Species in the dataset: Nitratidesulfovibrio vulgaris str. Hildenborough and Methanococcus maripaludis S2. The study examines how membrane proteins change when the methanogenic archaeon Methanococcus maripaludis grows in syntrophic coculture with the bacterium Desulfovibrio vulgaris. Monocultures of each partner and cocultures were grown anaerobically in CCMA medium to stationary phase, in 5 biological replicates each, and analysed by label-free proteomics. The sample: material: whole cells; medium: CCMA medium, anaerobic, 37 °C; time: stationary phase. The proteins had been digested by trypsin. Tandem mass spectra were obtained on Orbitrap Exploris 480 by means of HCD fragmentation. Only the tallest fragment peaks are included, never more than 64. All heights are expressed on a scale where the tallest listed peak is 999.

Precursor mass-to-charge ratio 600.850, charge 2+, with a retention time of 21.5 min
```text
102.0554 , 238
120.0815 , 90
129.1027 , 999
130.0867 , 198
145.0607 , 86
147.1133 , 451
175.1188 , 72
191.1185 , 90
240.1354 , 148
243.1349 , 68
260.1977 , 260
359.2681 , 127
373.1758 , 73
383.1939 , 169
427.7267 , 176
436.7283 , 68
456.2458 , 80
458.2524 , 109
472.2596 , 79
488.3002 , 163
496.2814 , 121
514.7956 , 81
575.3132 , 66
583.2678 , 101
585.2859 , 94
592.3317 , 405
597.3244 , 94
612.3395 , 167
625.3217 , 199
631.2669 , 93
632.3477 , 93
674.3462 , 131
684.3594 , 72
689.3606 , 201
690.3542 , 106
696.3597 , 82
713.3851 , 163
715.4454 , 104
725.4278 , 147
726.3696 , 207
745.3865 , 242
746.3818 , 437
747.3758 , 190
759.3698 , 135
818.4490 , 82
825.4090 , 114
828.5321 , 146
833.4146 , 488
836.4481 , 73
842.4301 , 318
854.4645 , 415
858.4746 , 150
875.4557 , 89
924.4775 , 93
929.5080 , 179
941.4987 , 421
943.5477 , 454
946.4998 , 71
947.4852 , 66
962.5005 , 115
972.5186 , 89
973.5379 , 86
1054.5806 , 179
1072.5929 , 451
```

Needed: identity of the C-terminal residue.
Lysine, K.

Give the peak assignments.
102.06 [imm. E]; 129.10 [y1-H2O]; 130.09 [y1-NH3]; 147.11 [y1]; 240.14 [b2-H2O]; 260.20 [y2]; 359.27 [y3]; 373.18 [b3]; 456.25 [int. DLNI]; 583.27 [b5-NH3]; 592.33 [precursor-NH3++]; 696.36 [b6-NH3]; 713.39 [b6]; 715.45 [y6]; 825.41 [b7-NH3]; 842.43 [b7]; 924.48 [b8-NH3]; 941.50 [b8]; 943.55 [y8]; 1054.58 [b9]; 1072.59 [y9]

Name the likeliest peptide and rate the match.
KEDLNIEVIK
Assignment confidence: firm, 99%
Probably mixed in: KTPGVEIEISGGGSGNGIK (3+, m/z 600.66): 575.31 [y6]; 612.34 [b6]; 689.36 [y8]; 746.38 [y9]; 833.41 [y10]; 854.46 [b8]; 946.50 [y11]